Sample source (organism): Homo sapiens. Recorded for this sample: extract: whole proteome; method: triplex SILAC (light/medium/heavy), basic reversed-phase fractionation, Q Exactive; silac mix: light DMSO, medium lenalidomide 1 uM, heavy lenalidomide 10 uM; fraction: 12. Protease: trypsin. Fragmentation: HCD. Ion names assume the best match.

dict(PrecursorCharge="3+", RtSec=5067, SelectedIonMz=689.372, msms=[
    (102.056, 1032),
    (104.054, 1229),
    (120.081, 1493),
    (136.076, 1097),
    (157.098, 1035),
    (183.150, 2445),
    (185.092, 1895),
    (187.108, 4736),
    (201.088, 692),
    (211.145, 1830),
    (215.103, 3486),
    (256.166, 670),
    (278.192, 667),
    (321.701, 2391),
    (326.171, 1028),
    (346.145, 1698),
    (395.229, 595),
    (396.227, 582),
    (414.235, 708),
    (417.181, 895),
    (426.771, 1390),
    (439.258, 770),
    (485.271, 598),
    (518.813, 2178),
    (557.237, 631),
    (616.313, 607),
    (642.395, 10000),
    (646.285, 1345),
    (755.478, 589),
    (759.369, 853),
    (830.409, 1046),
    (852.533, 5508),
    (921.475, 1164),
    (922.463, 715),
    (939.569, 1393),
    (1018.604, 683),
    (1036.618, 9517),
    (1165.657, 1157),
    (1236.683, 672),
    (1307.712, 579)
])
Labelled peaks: y6 at 642.395, y6 2+ at 321.701, y7 at 755.478, y8 at 852.533, y8 2+ at 426.771, y9 at 939.569, y10 at 1036.618, y10 2+ at 518.813, y11 at 1165.657, b2 at 215.103, b3 at 346.145, b4 at 417.181, b7 at 646.285, b8 at 759.369, b9 at 830.409, y10-H2O at 1018.604, b6-H2O at 557.237, a2 at 187.108, internal-PS-CO at 157.098, internal-PL-CO at 183.150, internal-PS at 185.092, internal-AE at 201.088, internal-PL at 211.145, internal-AAL at 256.166, internal-PSPL at 395.229, E immonium at 102.056, M immonium at 104.054
Sequence: DVMASAALAAEPSPLPGSLIR (99%)
Mods: none
Molecular formula: C90H152N24O29S
Monoisotopic mass: 2065.0878 Da
Matched intensity: 85%
Protein: 40S small subunit processome assembly factor 1 (FSAF1, Q8NDD1)
Species: Homo sapiens